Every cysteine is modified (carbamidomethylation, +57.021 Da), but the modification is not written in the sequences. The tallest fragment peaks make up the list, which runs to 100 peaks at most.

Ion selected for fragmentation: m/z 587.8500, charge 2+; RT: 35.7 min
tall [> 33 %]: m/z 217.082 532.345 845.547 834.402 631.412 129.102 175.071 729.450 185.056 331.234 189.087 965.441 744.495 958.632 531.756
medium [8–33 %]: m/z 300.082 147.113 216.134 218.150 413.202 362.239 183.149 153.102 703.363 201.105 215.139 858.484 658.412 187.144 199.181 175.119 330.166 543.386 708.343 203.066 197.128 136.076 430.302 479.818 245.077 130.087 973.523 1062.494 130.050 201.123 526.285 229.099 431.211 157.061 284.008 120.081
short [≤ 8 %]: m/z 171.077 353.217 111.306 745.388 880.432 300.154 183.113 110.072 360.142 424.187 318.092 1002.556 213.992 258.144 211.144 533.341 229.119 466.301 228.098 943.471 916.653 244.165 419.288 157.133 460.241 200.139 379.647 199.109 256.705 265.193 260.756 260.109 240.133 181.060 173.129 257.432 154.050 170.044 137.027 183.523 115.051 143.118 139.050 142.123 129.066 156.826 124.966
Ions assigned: 147.113 = y1 +K | 362.239 = y3 +SK | 532.345 = y5 +GI | 631.412 = y6 +V | 744.495 = y7 +L | 845.547 = y8 +T | 958.632 = y9 +I | 479.818 = y9²⁺ | 217.082 = b2 +SE | 330.166 = b3 +I | 431.211 = b4 +T | 129.102 = y1-H2O | 130.087 = y1-NH3 | 413.202 = b4-H2O | 526.285 = b5-H2O | 189.087 = a2 | 240.133 = int. GIS-H2O | 258.144 = int. GIS
Top hit: SEITLVGISKK (confidence 0.90)
Modifications: none; Mass error: -9.7 ppm; Matched intensity: 37%; Cleavages seen: 7 of 10; Species: Homo sapiens; Measured neutral mass: 1173.685 Da; Residues whose order the peaks leave open: S1-E2, G7-I8, S9-K10

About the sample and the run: Sample: Homo sapiens. Cleavage enzyme: trypsin. The technique used to fragment the peptides was HCD.